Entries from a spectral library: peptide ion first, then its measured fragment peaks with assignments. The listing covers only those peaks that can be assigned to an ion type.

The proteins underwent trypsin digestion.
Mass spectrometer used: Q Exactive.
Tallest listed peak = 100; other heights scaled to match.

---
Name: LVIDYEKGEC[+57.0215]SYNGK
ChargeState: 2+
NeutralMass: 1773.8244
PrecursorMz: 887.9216
Mz: [129.103, 130.087, 133.044, 136.076, 147.113, 185.165, 186.124, 201.123, 204.135, 213.160, 223.108, 229.119, 251.103, 265.119, 279.098, 293.113, 301.153, 318.178, 328.187, 347.102, 392.181, 408.142, 441.270, 464.218, 478.232, 481.243, 521.223, 521.737, 568.274, 711.279, 728.305, 897.341, 914.375, 1025.435, 1042.468, 1154.479, 1171.496, 1334.556, 1449.587, 1562.667]
abundance: [36, 5, 2, 39, 8, 100, 7, 4, 26, 71, 3, 10, 14, 3, 6, 7, 15, 22, 6, 3, 11, 4, 8, 4, 2, 6, 8, 3, 5, 3, 12, 5, 25, 3, 24, 3, 8, 5, 15, 4]
label: ["y1-H2O", "y1-NH3", "imm(C(cam))", "imm(Y)", "y1", "a2", "y2-H2O", "internal ID-CO", "y2", "b2", "internal SY-CO", "internal ID", "internal SY", "internal YE-CO", "internal DY", "internal YE", "y3-NH3", "y3", "internal VID", "internal GEC[+57.0215]", "internal IDY", "internal DYE", "b4", "y4-NH3", "internal YEKG", "y4", "internal IDYE", "y9++", "y5", "y6-NH3", "y6", "y8-NH3", "y8", "y9-NH3", "y9", "y10-NH3", "y10", "y11", "y12", "y13"]
Probability correct: 99%

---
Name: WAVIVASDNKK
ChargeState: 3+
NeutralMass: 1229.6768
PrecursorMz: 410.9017
Mz: [129.103, 147.112, 159.092, 230.129, 258.125, 275.209, 284.196, 296.159, 357.192, 389.251, 591.314, 662.349, 761.414]
abundance: [58, 11, 100, 11, 49, 8, 10, 5, 30, 14, 51, 68, 17]
label: ["y1-H2O", "y1", "imm(W)", "a2", "b2", "y2", "internal AVI", "y5++", "b3", "y3", "y5", "y6", "y7"]
Probability correct: 99%

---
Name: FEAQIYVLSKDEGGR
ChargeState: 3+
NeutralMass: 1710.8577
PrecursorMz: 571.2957
Mz: [101.070, 112.088, 120.081, 136.076, 158.092, 173.129, 175.120, 185.165, 200.103, 201.124, 213.159, 235.145, 249.124, 249.161, 263.140, 277.119, 277.155, 289.161, 311.136, 313.188, 329.146, 418.207, 533.234, 661.326, 731.330, 748.359, 844.418, 861.445, 960.524, 1123.577, 1236.664, 1237.657]
abundance: [5, 1, 100, 23, 1, 1, 6, 3, 26, 2, 1, 8, 29, 4, 2, 15, 6, 6, 5, 5, 1, 12, 6, 5, 1, 19, 2, 24, 8, 17, 4, 4]
label: ["imm(Q)", "imm(R-NH3)", "imm(F)", "imm(Y)", "y1-NH3", "internal LS-CO", "y1", "internal VL-CO", "internal AQ", "internal LS", "internal VL", "internal YV-CO", "a2", "internal IY-CO", "internal YV", "b2", "internal IY", "y3", "internal EAQ-H2O", "internal AQI", "internal EAQ", "y4", "y5", "y6", "y7-NH3", "y7", "y8-NH3", "y8", "y9", "y10", "y11", "y11 13C"]
Probability correct: 99%

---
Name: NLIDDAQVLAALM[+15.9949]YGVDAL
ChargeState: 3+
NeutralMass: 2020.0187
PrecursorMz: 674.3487
Mz: [101.070, 129.103, 132.102, 136.076, 157.098, 159.077, 185.129, 187.072, 200.104, 200.140, 203.140, 215.103, 221.093, 228.135, 231.060, 256.166, 261.127, 272.125, 283.112, 299.173, 302.098, 311.107, 315.130, 324.192, 332.164, 341.219, 368.129, 403.200, 414.198, 415.184, 430.158, 456.246, 467.196, 554.246, 571.272, 624.300, 625.285, 642.311, 753.342, 770.371, 852.416, 869.439, 1053.555]
abundance: [10, 9, 66, 30, 5, 25, 10, 23, 9, 100, 24, 4, 11, 53, 6, 14, 11, 6, 14, 5, 7, 20, 7, 5, 10, 32, 13, 11, 5, 5, 12, 7, 5, 5, 12, 6, 11, 22, 6, 21, 9, 23, 16]
label: ["imm(Q)", "internal GV-CO", "y1", "imm(Y)", "internal GV", "internal DA-CO", "y2-H2O", "internal DA", "internal AQ", "a2", "y2", "internal VD", "internal YG", "b2", "internal DD", "internal LAA", "internal LM[+15.9949]", "internal GVD", "internal M[+15.9949]Y-CO", "internal AQV", "internal DDA", "internal M[+15.9949]Y", "internal DAQ", "b3-NH3", "internal ALM[+15.9949]", "b3", "internal M[+15.9949]YG", "internal AALM[+15.9949]", "internal DAQV", "internal IDDA", "internal DDAQ", "b4", "internal M[+15.9949]YGV", "b5-NH3", "b5", "b6-H2O", "b6-NH3", "b6", "b7-NH3", "b7", "b8-NH3", "b8", "b10"]
Probability correct: 99%

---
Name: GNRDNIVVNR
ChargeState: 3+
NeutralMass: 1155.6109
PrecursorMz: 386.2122
Mz: [112.087, 175.119, 272.135, 289.163, 371.206, 388.231, 443.200, 487.301, 529.249, 540.214, 557.245, 642.333, 670.322]
abundance: [12, 63, 34, 23, 11, 100, 26, 83, 31, 13, 89, 81, 19]
label: ["imm(R-NH3)", "y1", "y2-NH3", "y2", "y3-NH3", "y3", "b4", "y4", "a5", "b5-NH3", "b5", "a6", "b6"]
Probability correct: 99%

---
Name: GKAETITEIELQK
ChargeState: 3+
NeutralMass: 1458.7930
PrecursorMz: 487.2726
Mz: [101.070, 102.056, 129.102, 130.087, 147.113, 185.093, 239.150, 240.135, 257.161, 258.144, 275.171, 284.125, 302.132, 371.193, 386.202, 388.257, 469.240, 473.225, 499.286, 517.298, 600.336, 630.382, 759.422, 860.466]
abundance: [20, 54, 100, 24, 24, 7, 21, 14, 28, 40, 25, 13, 10, 12, 6, 25, 21, 5, 8, 23, 14, 35, 26, 17]
label: ["imm(Q)", "imm(E)", "y1-H2O", "y1-NH3", "y1", "b4-NH3++", "b3-H2O", "b3-NH3", "b3", "y2-NH3", "y2", "internal AET-H2O", "internal AET", "internal ELQ", "b4", "y3", "b5-H2O", "internal TEIE", "y4-H2O", "y4", "b6", "y5", "y6", "y7"]
Probability correct: 99%